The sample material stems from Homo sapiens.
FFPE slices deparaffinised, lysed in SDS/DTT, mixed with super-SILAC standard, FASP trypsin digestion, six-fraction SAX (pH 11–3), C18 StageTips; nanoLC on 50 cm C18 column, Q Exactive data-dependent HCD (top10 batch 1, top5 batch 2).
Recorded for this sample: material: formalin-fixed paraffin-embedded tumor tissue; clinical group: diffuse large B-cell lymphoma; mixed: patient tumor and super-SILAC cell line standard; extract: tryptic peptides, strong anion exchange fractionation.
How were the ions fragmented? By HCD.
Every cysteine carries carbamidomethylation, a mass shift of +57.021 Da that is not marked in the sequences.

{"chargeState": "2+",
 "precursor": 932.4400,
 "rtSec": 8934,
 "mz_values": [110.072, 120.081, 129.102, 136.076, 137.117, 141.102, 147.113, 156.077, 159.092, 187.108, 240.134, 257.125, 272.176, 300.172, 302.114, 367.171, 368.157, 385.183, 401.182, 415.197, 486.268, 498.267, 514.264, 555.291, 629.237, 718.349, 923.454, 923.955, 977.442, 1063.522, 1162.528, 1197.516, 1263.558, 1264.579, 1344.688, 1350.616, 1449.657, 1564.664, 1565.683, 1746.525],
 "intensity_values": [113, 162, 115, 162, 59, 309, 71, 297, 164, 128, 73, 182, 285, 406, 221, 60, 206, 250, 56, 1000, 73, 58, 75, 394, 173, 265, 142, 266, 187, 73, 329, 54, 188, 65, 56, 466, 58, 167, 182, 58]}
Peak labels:
156.077: y1 +H
257.125: y2 +T
385.183: y3 +Q
498.267: y4 +I
555.291: y5 +G
718.349: y6 +Y
977.442: y8 +CV
1162.528: y10 +GQ
1263.558: y11 +T
1350.616: y12 +S
1449.657: y13 +V
300.172: b2 +LW
415.197: b3 +D
514.264: b4 +V
367.171: y3-H2O
368.157: y3-NH3
272.176: a2
486.268: a4
187.108: int(VS)
302.114: int(WD)
401.182: int(WDV)
110.072: Imm-H
136.076: Imm-Y
159.092: Imm-W
Interpretation: LWDVSTGQCVYGIQTH [99%]
Mods: only the fixed ones | Theoretical neutral mass: 1862.8621 Da | Error: +1.8 ppm | Intensity explained: 74% | Protein: F-box/WD repeat-containing protein 2 (FBXW2, Q9UKT8) | Species: Homo sapiens | Precursor neutral mass: 1862.865 Da | Order not shown by the fragments: L1-W2, G7-Q8, C9-V10